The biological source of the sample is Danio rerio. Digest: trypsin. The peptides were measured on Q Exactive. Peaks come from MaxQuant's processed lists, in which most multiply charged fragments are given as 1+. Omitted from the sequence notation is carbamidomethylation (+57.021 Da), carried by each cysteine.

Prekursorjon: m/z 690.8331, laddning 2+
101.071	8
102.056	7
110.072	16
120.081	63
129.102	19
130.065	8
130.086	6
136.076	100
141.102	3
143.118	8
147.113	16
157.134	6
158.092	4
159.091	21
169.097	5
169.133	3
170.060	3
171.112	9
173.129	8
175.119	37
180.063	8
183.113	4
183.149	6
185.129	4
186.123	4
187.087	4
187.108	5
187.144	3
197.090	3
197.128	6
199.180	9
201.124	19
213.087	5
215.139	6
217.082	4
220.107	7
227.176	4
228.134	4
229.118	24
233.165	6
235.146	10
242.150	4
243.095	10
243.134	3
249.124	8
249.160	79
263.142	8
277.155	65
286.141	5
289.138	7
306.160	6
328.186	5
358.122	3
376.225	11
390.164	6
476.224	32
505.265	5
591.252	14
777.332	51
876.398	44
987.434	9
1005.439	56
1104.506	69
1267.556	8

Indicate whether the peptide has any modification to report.
No.

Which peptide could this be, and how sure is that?
LYVEVWDWDR
Estimated confidence: very high
Close rivals: nothing close

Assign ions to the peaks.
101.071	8 [unknown]
102.056	7 [imm E]
110.072	16 [unknown]
120.081	63 [unknown]
129.102	19 [unknown]
130.065	8 [unknown]
130.086	6 [unknown]
136.076	100 [imm Y]
141.102	3 [unknown]
143.118	8 [unknown]
147.113	16 [unknown]
157.134	6 [unknown]
158.092	4 [y1-NH3]
159.091	21 [imm W]
169.097	5 [unknown]
169.133	3 [unknown]
170.060	3 [unknown]
171.112	9 [unknown]
173.129	8 [unknown]
175.119	37 [y1]
180.063	8 [unknown]
183.113	4 [unknown]
183.149	6 [unknown]
185.129	4 [unknown]
186.123	4 [unknown]
187.087	4 [unknown]
187.108	5 [unknown]
187.144	3 [unknown]
197.090	3 [unknown]
197.128	6 [unknown]
199.180	9 [unknown]
201.124	19 [int VE-CO]
213.087	5 [unknown]
215.139	6 [unknown]
217.082	4 [unknown]
220.107	7 [unknown]
227.176	4 [unknown]
228.134	4 [unknown]
229.118	24 [int VE]
233.165	6 [unknown]
235.146	10 [unknown]
242.150	4 [unknown]
243.095	10 [unknown]
243.134	3 [unknown]
249.124	8 [unknown]
249.160	79 [a2]
263.142	8 [unknown]
277.155	65 [b2]
286.141	5 [unknown]
289.138	7 [unknown]
306.160	6 [unknown]
328.186	5 [int VEV]
358.122	3 [unknown]
376.225	11 [b3]
390.164	6 [unknown]
476.224	32 [y3]
505.265	5 [b4]
591.252	14 [y4]
777.332	51 [y5]
876.398	44 [y6]
987.434	9 [y7-H2O]
1005.439	56 [y7]
1104.506	69 [y8]
1267.556	8 [unknown]

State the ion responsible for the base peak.
The ion at m/z 136.076 is imm Y, corresponding to the immonium ion of tyrosine.

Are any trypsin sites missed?
Count: 0.